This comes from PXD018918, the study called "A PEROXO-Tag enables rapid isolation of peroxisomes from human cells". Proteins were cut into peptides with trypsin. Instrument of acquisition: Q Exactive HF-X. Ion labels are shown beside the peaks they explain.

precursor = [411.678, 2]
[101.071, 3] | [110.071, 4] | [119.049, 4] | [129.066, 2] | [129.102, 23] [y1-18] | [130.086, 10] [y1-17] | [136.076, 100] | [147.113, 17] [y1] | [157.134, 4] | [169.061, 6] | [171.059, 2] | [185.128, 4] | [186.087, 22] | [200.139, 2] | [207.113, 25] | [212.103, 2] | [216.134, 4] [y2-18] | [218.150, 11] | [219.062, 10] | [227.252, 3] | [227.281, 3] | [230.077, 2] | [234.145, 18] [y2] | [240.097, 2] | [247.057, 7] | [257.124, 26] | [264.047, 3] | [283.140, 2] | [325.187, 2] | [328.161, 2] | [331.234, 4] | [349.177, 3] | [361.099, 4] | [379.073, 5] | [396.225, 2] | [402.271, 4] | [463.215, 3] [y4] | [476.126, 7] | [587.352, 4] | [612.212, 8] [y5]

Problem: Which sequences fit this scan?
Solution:
1) IPC(+45.99)NDSK [99%]

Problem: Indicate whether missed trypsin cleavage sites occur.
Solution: Zero.

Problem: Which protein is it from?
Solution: Eukaryotic translation initiation factor 3 subunit I (EIF3I, Q13347), residues 142 to 148.

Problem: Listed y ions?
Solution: y1, y2, y4 and y5.